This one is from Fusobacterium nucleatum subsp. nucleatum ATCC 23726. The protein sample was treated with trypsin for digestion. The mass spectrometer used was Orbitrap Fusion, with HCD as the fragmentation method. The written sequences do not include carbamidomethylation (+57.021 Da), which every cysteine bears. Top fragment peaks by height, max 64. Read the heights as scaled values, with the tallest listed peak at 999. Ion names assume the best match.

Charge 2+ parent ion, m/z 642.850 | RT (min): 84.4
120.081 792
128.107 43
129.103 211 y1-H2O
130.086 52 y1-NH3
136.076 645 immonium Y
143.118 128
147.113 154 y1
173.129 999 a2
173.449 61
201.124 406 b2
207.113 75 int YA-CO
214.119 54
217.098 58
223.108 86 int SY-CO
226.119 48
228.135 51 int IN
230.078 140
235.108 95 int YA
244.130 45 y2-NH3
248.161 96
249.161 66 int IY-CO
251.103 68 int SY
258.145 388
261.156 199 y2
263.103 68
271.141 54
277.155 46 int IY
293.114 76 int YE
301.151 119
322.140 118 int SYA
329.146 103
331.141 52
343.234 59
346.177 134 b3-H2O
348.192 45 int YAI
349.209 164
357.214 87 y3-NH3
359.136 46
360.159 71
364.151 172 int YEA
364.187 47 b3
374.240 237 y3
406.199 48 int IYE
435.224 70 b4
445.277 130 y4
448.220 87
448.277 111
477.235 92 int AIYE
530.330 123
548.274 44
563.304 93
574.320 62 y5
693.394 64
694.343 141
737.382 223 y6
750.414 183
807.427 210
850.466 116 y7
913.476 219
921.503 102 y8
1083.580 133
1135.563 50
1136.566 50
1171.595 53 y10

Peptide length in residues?
11 residues.

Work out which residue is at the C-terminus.
Lysine, written K.

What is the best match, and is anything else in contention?
ISYAIYEAINK
Certainty: 0.90
Another precursor seems to contribute: TVGIYGYGVNLK [z=2] - 258.145 is b3; 530.330 is y5; 693.394 is y6; 750.414 is y7; 913.476 is y8; 1083.580 is y10